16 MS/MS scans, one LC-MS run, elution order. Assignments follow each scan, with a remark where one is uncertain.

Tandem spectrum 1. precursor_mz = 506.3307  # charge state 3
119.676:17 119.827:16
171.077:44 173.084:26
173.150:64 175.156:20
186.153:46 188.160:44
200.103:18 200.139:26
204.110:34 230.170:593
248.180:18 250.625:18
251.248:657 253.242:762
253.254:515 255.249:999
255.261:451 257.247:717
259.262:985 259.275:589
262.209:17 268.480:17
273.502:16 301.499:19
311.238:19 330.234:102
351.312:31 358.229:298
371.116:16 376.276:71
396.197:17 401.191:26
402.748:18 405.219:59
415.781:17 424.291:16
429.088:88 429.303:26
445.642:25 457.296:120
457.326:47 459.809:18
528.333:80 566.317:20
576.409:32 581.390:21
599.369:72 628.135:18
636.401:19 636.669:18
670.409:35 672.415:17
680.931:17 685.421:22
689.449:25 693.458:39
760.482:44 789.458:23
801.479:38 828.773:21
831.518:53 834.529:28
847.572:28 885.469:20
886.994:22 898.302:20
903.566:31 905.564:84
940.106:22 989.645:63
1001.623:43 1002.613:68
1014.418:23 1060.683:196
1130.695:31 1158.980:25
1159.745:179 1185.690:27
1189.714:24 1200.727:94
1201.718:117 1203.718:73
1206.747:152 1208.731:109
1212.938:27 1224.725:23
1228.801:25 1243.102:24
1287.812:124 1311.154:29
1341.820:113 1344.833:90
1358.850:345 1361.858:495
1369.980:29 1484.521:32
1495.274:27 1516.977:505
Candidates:
#1 (tmt)-QVAAANK(tmt)K(tmt) (prob. 0.80)
#2 none of these (prob. 0.20)
Assigned peaks:
230.170 cleaved tag
330.234 a1
358.229 b1
376.276 y1
415.781 y3-NH3 2+
424.291 y3 2+
429.303 a2
457.296 b2
459.809 y4 2+
528.333 b3
599.369 b4
670.409 b5
847.572 y3
989.645 y5
1060.683 y6
1159.745 y7
1516.977 precursor

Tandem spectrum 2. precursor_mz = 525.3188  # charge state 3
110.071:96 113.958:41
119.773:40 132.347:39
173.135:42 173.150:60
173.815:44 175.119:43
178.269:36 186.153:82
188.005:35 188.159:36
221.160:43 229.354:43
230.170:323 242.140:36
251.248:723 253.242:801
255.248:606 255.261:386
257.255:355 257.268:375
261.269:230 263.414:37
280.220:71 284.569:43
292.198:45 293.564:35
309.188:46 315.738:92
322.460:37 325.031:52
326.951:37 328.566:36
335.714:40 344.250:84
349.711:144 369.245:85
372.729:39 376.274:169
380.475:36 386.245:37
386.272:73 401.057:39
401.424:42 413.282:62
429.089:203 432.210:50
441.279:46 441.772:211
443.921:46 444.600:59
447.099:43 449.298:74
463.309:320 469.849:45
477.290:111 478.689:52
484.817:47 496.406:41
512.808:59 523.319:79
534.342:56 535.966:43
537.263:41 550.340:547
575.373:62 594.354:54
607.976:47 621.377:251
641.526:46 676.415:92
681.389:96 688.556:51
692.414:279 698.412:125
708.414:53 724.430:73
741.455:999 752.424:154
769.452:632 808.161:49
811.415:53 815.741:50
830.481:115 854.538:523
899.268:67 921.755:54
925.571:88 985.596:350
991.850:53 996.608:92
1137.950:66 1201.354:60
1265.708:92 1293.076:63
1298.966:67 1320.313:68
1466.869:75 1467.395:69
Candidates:
#1 (tmt)-RPGASAIAASSK(tmt) (prob. 0.99)
Modifications: a TMT 6/10/11-plex tag on the N-terminus and a TMT 6/10/11-plex tag on K12
Order not shown by the fragments: P2-S5
Assigned peaks:
230.170 cleaved tag
349.711 b5 2+
376.274 y1
386.272 b1
441.772 b7 2+
463.309 y2
477.290 b8 2+
512.808 b9 2+
523.319 b3-NH3
550.340 y3
594.354 b4-NH3
621.377 y4
681.389 b5-NH3
692.414 y5
698.412 b5
741.455 a6
752.424 b6-NH3
769.452 b6

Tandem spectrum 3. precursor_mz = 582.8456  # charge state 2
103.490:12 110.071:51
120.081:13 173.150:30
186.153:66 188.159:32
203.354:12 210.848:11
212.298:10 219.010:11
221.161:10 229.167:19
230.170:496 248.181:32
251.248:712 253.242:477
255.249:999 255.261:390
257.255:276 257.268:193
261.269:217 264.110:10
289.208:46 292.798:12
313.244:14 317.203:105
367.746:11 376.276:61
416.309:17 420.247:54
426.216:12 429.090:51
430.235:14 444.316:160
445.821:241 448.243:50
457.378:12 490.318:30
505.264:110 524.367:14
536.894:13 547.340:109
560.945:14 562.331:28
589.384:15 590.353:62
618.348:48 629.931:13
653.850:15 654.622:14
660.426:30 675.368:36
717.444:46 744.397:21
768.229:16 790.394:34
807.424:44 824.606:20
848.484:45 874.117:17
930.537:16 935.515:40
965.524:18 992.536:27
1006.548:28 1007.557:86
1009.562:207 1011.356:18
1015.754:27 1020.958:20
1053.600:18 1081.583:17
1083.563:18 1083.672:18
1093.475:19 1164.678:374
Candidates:
#1 (tmt)-SMGLGNK(tmt) (prob. 0.85)
#2 none of these (prob. 0.15)
Modifications: a TMT 6/10/11-plex tag on the N-terminus and a TMT 6/10/11-plex tag on K7
Order not shown by the fragments: none
Assigned peaks:
230.170 cleaved tag
289.208 a1
317.203 b1
376.276 y1
420.247 a2
430.235 b2-H2O
448.243 b2
490.318 y2
505.264 b3
547.340 y3
590.353 a4
618.348 b4
660.426 y4
675.368 b5
717.444 y5
848.484 y6
1164.678 precursor

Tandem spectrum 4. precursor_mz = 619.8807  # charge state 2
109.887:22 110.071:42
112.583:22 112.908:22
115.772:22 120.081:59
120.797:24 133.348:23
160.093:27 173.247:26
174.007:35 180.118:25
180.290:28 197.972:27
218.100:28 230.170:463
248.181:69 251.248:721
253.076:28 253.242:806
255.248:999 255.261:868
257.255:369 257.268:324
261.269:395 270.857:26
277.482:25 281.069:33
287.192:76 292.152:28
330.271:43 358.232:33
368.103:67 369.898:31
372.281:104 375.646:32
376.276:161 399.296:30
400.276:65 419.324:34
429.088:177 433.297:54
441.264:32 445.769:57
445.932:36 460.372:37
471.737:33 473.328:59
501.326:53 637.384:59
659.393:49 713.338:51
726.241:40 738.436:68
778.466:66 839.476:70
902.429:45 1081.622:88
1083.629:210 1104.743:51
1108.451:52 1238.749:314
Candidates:
#1 (tmt)-GITTGFGK(tmt) (prob. 0.90)
Modifications: a TMT 6/10/11-plex tag on the N-terminus and a TMT 6/10/11-plex tag on K8
Order not shown by the fragments: none
Assigned peaks:
120.081 immonium F
230.170 cleaved tag
287.192 b1
372.281 a2
376.276 y1
400.276 b2
433.297 y2
473.328 a3
501.326 b3
637.384 y4
659.393 b5
738.436 y5
839.476 y6
1238.749 precursor

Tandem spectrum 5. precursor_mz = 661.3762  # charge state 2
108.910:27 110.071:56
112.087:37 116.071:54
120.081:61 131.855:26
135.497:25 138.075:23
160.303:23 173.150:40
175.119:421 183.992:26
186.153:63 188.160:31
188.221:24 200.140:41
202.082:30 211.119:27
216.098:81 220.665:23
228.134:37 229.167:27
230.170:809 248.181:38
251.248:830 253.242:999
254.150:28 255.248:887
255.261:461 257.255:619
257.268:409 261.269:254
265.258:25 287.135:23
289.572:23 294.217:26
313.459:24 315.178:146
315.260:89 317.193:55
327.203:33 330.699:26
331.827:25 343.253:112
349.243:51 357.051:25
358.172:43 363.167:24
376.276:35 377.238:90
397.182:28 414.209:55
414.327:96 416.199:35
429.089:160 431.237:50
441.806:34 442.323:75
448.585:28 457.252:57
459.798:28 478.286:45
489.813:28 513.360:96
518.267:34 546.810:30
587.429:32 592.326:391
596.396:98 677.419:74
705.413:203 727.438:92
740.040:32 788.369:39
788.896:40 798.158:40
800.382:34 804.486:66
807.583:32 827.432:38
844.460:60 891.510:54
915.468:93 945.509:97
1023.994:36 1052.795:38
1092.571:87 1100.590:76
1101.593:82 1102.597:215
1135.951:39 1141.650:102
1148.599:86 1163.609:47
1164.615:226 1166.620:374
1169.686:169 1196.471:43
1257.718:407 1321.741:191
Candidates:
#1 (tmt)-FTNIVSNAAR (prob. 0.90)
Modifications: a TMT 6/10/11-plex tag on the N-terminus
Order not shown by the fragments: none
Assigned peaks:
112.087 immonium R-NH3
120.081 immonium F
175.119 y1
230.170 cleaved tag
317.193 y3
349.243 a1
377.238 b1
414.209 y4-NH3
431.237 y4
478.286 b2
518.267 y5
592.326 b3
677.419 a4
705.413 b4
804.486 b5
827.432 y8-NH3
844.460 y8
891.510 b6
945.509 y9
1321.741 precursor

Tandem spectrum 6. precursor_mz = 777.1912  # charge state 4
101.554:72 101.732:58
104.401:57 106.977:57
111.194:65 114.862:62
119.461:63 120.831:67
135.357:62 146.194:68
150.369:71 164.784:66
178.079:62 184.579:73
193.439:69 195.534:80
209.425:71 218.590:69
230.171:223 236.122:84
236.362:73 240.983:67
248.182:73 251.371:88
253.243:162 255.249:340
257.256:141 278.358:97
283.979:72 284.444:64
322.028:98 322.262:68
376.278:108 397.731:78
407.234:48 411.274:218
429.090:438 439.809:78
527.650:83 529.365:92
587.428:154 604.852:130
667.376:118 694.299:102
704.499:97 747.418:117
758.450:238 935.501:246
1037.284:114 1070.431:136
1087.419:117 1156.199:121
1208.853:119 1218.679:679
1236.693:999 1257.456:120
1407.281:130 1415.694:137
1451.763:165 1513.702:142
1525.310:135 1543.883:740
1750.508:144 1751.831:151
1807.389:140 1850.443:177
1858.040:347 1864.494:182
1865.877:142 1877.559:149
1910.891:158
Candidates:
#1 (tmt)-K(tmt)PHPC(cam)ASPPLLSGGLTVSTQNEK(tmt) (prob. 0.90)
Modifications: a TMT 6/10/11-plex tag on the N-terminus, a TMT 6/10/11-plex tag on K1, carbamidomethylation on C5 and a TMT 6/10/11-plex tag on K23
Order not shown by the fragments: P2-H3, P4-S7, P9-L10, L11-G14, L15-V17, S18-T19, Q20-E22
Assigned peaks:
230.171 cleaved tag
376.278 y1
411.274 b3 2+
587.428 b1
667.376 b8 2+
747.418 y4
935.501 y6
1218.679 b7-H2O
1236.693 b7
1543.883 b10
1858.040 b14

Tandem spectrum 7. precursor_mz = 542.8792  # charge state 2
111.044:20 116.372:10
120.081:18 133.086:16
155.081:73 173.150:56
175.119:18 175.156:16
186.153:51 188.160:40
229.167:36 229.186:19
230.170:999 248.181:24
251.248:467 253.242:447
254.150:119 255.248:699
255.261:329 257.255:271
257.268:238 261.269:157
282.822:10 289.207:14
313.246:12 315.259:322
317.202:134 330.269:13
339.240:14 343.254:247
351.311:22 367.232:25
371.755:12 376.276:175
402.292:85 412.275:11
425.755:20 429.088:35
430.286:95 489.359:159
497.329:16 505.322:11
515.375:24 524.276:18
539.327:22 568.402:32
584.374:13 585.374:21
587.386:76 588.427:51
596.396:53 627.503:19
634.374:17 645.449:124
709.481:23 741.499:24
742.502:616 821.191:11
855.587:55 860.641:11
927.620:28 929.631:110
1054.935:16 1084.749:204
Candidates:
#1 RARLVLK(tmt) (prob. 0.30)
#2 none of these (prob. 0.70)
Assigned peaks:
230.170 cleaved tag
376.276 y1
489.359 y2
497.329 b4
568.402 a5
588.427 y3
596.396 b5
709.481 b6
1084.749 precursor

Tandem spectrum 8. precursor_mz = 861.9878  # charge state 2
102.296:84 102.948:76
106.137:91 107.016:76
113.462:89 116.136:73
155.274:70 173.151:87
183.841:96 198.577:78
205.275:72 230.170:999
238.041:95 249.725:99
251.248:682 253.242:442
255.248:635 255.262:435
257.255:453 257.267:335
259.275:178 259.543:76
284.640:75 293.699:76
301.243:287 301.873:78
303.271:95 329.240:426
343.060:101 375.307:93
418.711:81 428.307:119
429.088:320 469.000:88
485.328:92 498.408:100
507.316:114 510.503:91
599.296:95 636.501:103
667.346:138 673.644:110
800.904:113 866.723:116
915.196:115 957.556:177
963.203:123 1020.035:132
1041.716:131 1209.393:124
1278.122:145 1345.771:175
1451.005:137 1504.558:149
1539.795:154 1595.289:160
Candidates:
#1 (tmt)-VVGAGSSGLVC(cam)MK(tmt) (prob. 0.75)
#2 none of these (prob. 0.25)
Assigned peaks:
230.170 cleaved tag
301.243 a1
329.240 b1
428.307 b2
485.328 b3
507.316 y2
667.346 y3
957.556 b9

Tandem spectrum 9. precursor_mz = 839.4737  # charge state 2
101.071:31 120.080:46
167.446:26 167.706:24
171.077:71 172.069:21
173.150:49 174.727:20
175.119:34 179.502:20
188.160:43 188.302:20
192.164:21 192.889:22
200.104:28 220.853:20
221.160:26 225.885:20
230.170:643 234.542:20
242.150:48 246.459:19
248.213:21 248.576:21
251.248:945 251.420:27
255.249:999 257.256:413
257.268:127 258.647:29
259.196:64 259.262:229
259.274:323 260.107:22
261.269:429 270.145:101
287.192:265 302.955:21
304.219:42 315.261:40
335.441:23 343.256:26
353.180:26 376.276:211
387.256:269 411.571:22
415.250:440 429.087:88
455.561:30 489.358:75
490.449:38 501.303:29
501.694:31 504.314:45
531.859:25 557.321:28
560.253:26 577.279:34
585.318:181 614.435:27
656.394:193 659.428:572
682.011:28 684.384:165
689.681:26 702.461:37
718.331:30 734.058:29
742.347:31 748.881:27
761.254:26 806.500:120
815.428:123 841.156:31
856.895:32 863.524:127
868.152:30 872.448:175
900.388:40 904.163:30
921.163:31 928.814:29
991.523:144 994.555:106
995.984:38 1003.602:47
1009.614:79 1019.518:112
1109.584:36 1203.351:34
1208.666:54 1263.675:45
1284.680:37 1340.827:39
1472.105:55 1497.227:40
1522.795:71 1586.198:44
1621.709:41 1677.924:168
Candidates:
#1 (tmt)-GQP(ox)GVMGFP(ox)GLK(tmt) (prob. 0.75)
#2 none of these (prob. 0.25)
Assigned peaks:
101.071 immonium Q
120.080 immonium F
230.170 cleaved tag
259.196 a1
270.145 internal P(ox)GV
287.192 b1
376.276 y1
387.256 a2
415.250 b2
489.358 y2
557.321 a4
585.318 b4
656.394 a5
659.428 y4
684.384 b5
806.500 y5
815.428 b6
863.524 y6
872.448 b7
991.523 a8
994.555 y7
1019.518 b8

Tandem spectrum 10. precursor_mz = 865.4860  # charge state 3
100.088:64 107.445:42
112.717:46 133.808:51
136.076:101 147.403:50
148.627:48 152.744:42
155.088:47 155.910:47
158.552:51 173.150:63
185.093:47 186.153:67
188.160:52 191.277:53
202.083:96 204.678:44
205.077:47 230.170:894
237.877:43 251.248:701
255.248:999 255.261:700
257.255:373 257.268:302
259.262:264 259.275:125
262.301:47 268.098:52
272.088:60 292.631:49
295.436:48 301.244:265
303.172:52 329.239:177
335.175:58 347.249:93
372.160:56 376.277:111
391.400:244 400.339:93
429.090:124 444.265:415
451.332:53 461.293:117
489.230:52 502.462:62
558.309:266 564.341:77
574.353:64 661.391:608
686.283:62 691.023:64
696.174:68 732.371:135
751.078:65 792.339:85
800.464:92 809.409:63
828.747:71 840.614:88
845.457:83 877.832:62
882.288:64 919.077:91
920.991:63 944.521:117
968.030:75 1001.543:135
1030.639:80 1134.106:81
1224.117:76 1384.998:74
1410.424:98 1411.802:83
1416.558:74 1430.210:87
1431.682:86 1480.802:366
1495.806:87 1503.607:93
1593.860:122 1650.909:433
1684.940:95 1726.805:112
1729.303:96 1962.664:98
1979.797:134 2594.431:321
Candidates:
#1 (tmt)-VN(deam)NSSLVGIGYTQTLRPGMK(tmt) (prob. 0.95)
Modifications: a TMT 6/10/11-plex tag on the N-terminus, deamidation on N2 and a TMT 6/10/11-plex tag on K20
Order not shown by the fragments: G10-R16, G18-M19
Assigned peaks:
136.076 immonium Y
230.170 cleaved tag
301.244 a1
329.239 b1
376.277 y1
444.265 b2
558.309 b3
564.341 y3
661.391 y4
732.371 b5
800.464 y5-NH3
845.457 b6
944.521 b7
1001.543 b8
1480.802 y11
1650.909 y13
2594.431 precursor

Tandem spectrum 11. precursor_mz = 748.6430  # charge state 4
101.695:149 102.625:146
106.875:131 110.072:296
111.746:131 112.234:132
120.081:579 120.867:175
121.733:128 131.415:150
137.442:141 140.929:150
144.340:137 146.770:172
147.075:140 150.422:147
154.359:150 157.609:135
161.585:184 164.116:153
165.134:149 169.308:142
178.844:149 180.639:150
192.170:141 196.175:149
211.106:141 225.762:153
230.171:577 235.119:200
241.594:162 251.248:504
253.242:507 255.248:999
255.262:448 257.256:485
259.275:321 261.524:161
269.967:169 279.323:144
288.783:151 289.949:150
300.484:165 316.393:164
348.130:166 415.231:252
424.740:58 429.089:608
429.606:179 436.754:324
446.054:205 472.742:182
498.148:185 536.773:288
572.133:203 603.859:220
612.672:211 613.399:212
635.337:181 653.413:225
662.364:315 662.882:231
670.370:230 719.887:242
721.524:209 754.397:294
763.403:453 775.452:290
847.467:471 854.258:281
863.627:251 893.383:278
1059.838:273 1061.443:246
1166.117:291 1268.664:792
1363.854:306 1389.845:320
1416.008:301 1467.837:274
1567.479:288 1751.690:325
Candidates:
#1 (tmt)-VSPC(cam)RN(deam)GAPVVASFPHFYLGDNK(tmt) (prob. 0.50)
#2 none of these (prob. 0.50)
Assigned peaks:
110.072 immonium H
120.081 immonium F
230.171 cleaved tag
415.231 b5 2+
472.742 b6 2+
536.773 b8 2+
662.364 y4
719.887 b12 2+
754.397 b13-H2O 2+
763.403 b13 2+
775.452 y5
1268.664 b10

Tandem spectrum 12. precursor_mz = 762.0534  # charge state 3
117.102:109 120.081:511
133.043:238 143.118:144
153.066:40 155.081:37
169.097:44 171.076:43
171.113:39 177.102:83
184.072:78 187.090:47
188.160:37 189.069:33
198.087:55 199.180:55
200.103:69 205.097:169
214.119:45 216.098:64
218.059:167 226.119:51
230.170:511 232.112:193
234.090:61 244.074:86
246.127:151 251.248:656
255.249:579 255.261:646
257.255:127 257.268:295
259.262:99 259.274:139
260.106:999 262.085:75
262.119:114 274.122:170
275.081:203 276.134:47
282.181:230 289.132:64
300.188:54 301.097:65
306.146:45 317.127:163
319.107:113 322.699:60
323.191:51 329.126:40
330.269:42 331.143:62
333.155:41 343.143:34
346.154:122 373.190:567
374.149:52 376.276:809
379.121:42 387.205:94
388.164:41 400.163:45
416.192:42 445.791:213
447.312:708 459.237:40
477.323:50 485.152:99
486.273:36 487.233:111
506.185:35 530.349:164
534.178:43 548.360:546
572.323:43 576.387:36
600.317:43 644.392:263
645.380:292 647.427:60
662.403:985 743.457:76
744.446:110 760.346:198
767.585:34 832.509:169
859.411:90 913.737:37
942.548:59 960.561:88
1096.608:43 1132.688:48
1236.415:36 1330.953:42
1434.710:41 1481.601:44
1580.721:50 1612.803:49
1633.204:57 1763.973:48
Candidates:
#1 VC(cam)LLGC(cam)GVC(cam)TGFGAAVNTAK(tmt) (prob. 0.99)
Modifications: carbamidomethylation on C2, carbamidomethylation on C6, carbamidomethylation on C9 and a TMT 6/10/11-plex tag on K20
Order not shown by the fragments: V1-C2, G5-G7, C9-F12, G13-A14, A15-V16
Assigned peaks:
120.081 immonium F
133.043 immonium C(cam)
143.118 internal LG-CO
171.113 internal LG
177.102 internal GF-CO
198.087 internal NT-H2O
200.103 internal GAA
205.097 internal GF
214.119 internal VN
216.098 internal NT
218.059 internal GC(cam)
230.170 cleaved tag
232.112 a2
234.090 internal C(cam)T-CO
244.074 internal C(cam)T-H2O
246.127 internal C(cam)L-CO
260.106 b2
262.085 internal C(cam)T
262.119 internal GFG
274.122 internal C(cam)L
275.081 internal GC(cam)G
276.134 internal FGA
301.097 internal C(cam)TG-H2O
306.146 internal TGF
317.127 internal C(cam)GV
319.107 internal C(cam)TG
322.699 y4-H2O 2+
323.191 y4-NH3 2+
331.143 internal LGC(cam)
333.155 internal GFGA
373.190 b3
374.149 internal GC(cam)GV
376.276 y1
387.205 internal C(cam)LL
388.164 internal LGC(cam)G
447.312 y2
486.273 b4
530.349 y3-H2O
548.360 y3
644.392 y4-H2O
645.380 y4-NH3
662.403 y4
743.457 y5-H2O
744.446 y5-NH3
760.346 b7
832.509 y6
859.411 b8
942.548 y8-H2O
960.561 y8

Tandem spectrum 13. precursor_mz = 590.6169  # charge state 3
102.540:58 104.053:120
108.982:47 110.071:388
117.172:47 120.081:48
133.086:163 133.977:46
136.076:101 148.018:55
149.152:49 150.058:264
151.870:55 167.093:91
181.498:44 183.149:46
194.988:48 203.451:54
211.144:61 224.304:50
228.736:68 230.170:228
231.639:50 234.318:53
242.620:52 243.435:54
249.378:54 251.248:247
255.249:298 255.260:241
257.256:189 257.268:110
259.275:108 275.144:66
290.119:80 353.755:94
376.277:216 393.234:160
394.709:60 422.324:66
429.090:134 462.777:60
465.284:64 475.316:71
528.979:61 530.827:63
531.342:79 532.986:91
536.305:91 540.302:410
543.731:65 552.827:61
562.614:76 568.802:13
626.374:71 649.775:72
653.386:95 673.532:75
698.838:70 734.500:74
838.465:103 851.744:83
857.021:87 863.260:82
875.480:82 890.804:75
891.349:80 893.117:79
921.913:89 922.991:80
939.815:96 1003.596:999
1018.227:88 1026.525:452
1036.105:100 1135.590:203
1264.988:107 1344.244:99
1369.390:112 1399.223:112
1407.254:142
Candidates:
#1 (tmt)-YFIQGMGHMPAASM (prob. 0.65)
#2 none of these (prob. 0.35)
Assigned peaks:
104.053 immonium M
110.071 immonium H
120.081 immonium F
136.076 immonium Y
150.058 y1
230.170 cleaved tag
290.119 y3-H2O
393.234 b1
540.302 b2
653.386 b3
838.465 b5
1026.525 b7

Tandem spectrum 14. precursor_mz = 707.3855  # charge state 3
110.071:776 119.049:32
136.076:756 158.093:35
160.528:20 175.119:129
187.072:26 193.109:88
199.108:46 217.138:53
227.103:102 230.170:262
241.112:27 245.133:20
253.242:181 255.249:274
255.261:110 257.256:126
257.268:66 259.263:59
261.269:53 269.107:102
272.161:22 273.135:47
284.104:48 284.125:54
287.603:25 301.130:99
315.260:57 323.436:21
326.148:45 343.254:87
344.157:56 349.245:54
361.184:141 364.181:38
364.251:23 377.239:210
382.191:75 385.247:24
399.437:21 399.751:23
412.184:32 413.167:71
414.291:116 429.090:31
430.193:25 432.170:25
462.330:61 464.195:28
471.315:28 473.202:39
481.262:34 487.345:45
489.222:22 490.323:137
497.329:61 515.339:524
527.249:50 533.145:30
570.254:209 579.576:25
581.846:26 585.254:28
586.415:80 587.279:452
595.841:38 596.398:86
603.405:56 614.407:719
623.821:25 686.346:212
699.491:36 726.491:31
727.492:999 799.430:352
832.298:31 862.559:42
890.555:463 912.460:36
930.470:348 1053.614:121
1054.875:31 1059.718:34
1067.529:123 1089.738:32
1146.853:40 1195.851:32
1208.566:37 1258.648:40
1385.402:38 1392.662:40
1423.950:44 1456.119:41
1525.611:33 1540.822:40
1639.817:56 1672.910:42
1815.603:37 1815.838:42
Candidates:
#1 (tmt)-IATVLYYHMLVPEGER (prob. 0.75)
#2 none of these (prob. 0.25)
Assigned peaks:
110.071 immonium H
136.076 immonium Y
158.093 y1-NH3
175.119 y1
187.072 internal EG
199.108 internal PE-CO
217.138 internal ML-CO
227.103 internal PE
230.170 cleaved tag
241.112 internal HM-CO
245.133 internal ML
269.107 internal HM
272.161 internal ATV
273.135 internal YH-CO
284.125 internal PEG
301.130 internal YH
315.260 a1
343.254 b1
344.157 y3-NH3
361.184 y3
382.191 internal HML
385.247 internal ATVL
413.167 internal PEGE
414.291 b2
432.170 internal YHM
464.195 internal YYH
473.202 y4-NH3
481.262 internal HMLV
487.345 a3
497.329 b3-H2O
515.339 b3
570.254 y5-NH3
586.415 a4
587.279 y5
595.841 b8 2+
596.398 b4-H2O
614.407 b4
686.346 y6
699.491 a5
727.492 b5
799.430 y7
862.559 a6
890.555 b6
912.460 y8-H2O
930.470 y8
1053.614 b7
1067.529 y9

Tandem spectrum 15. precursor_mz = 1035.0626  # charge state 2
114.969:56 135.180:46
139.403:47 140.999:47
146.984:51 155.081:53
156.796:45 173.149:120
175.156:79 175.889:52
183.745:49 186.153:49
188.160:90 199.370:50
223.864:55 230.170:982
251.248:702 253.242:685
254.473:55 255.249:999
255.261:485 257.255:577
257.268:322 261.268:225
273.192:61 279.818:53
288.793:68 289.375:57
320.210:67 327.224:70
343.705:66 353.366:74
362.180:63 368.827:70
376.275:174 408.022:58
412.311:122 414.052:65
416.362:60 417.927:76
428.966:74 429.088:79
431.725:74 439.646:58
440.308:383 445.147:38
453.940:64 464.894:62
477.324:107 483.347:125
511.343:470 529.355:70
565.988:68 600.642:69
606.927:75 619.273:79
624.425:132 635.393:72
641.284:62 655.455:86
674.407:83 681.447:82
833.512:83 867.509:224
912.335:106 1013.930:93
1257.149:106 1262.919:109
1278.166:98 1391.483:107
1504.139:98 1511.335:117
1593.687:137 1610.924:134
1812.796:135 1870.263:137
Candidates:
#1 (tmt)-PLALGADIC(cam)MYSATK(tmt) (prob. 0.99)
Modifications: a TMT 6/10/11-plex tag on the N-terminus, carbamidomethylation on C9 and a TMT 6/10/11-plex tag on K15
Order not shown by the fragments: A6-D7, I8-Y11, S12-A13
Assigned peaks:
230.170 cleaved tag
327.224 b1
376.275 y1
412.311 a2
440.308 b2
477.324 y2
483.347 a3
511.343 b3
624.425 b4
635.393 y4
681.447 b5
867.509 b7

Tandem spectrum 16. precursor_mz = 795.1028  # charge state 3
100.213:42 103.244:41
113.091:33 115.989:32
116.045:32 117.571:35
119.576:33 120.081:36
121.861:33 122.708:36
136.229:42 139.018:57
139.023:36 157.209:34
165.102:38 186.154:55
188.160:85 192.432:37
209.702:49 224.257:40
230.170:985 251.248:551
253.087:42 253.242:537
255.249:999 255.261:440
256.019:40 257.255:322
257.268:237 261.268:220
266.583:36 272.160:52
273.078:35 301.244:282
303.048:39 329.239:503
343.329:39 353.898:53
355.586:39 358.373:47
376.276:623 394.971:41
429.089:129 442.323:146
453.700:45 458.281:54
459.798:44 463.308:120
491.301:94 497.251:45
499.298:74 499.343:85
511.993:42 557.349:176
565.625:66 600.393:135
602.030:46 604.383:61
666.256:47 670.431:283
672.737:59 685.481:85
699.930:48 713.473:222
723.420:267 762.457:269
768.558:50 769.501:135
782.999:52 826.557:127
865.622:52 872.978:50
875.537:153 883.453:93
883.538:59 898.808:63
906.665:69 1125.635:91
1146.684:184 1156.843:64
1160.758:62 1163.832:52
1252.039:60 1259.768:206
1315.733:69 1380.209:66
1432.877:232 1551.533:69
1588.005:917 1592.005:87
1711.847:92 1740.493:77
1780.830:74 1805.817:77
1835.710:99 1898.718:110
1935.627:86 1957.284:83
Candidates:
#1 (tmt)-IDVLVNNAGVFQC(cam)PYSK(tmt) at M+1 (prob. 0.90)
Modifications: a TMT 6/10/11-plex tag on the N-terminus, carbamidomethylation on C13 and a TMT 6/10/11-plex tag on K17
Order not shown by the fragments: I1-D2, N7-G9, V10-Q12, P14-Y15
Assigned peaks:
120.081 immonium F
230.170 cleaved tag
376.276 y1
458.281 b2
463.308 y2
497.251 y6-H2O 2+
557.349 b3
670.431 b4
723.420 y4
769.501 b5
883.453 y5
883.538 b6
1125.635 b9

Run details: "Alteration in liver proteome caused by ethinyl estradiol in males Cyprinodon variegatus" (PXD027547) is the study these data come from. Sample species: Cyprinodon variegatus. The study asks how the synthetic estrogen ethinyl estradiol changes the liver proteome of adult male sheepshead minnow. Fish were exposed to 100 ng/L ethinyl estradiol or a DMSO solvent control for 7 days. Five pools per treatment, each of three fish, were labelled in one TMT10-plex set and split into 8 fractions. Experimental condition: run type: fraction series; material: liver; sex: male; TMT mix: 5 ethinyl estradiol 100 ng/L pools and 5 solvent control (DMSO) pools; time: 7 days exposure. The peptides come from proteins digested with trypsin. Recorded on LTQ Orbitrap Elite.